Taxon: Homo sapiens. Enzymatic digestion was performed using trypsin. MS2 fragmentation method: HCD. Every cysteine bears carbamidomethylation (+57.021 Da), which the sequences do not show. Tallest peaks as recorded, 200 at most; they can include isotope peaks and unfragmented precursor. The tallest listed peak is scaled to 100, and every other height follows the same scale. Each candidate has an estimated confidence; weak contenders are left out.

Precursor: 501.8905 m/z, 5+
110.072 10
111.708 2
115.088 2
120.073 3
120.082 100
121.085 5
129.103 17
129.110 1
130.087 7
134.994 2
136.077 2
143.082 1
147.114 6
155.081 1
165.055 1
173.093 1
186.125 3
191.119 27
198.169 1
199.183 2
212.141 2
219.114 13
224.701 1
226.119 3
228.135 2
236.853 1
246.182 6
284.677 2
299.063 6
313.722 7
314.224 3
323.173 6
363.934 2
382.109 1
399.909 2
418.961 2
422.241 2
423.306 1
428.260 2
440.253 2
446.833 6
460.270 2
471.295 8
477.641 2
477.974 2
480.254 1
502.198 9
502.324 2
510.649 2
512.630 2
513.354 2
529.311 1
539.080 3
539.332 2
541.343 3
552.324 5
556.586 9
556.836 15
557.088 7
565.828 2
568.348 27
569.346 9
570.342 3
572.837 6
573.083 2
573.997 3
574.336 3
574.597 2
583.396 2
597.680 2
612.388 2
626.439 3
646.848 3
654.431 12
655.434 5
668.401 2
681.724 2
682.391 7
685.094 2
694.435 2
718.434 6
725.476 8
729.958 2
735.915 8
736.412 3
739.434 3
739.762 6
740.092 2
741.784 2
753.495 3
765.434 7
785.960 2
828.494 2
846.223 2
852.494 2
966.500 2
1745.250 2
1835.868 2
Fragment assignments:
- 110.072: H immonium
- 115.088: AA-CO internal
- 120.082: F immonium
- 121.085: F immonium isotope
- 129.103: y1-H2O
- 130.087: y1-NH3
- 143.082: AA internal
- 147.114: y1
- 155.081: AT-H2O internal
- 173.093: AT internal
- 186.125: GK internal
- 191.119: a2
- 219.114: b2
- 226.119: PQ internal
- 228.135: LN internal
- 246.182: y2
- 284.677: y5 2+
- 323.173: PPQ internal
- 422.241: PPQV internal
- 428.260: b8-NH3 2+
- 471.295: y4
- 568.348: y5
- 646.848: y11 2+
- 682.391: y6
- 739.434: y20 3+
- 739.762: y20 3+ isotope
- 740.092: y20 3+ 2nd isotope
- 765.434: y7-CH4SO
- 966.500: y8
Proposed peptides: {"FAATVRLLVGGKLNVHM[+15.9949]NPPQVK": "probable, 90%"}
Elemental formula: C113H189N33O29S; Observed mass: 2504.416 Da